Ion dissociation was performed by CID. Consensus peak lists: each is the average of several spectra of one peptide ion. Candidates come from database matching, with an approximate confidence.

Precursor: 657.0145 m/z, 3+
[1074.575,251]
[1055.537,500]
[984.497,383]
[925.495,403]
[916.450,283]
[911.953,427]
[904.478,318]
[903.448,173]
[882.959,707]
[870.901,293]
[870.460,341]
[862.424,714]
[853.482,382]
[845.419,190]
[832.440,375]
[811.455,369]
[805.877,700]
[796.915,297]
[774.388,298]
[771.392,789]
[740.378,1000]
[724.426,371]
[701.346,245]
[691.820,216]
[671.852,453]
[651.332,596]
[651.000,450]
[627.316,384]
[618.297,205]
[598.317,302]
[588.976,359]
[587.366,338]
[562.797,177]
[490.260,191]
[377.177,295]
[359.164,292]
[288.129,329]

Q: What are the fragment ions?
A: 740.378 y13^2, 862.424 b16^2, 882.959 y16^2, 805.877 b15^2, 651.332 precursor-NH3^3, 671.852 y12^2, 651.000 precursor-H2O^3, 911.953 b17^2, 925.495 y8, 627.316 b6, 832.440 y15^2, 724.426 y6, 811.455 y7, 588.976 y16^3, 587.366 y5, 288.129 b3-H2O, 598.317 y11^2, 774.388 b7, 796.915 y14^2, 377.177 b4, 359.164 b4-H2O, 916.450 b9, 691.820 b13^2, 490.260 b5, 845.419 b8, 562.797 y10^2, 903.448 b17-NH3^2

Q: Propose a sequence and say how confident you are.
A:
  GFTALHFAAQNSHLDLVK (0.99)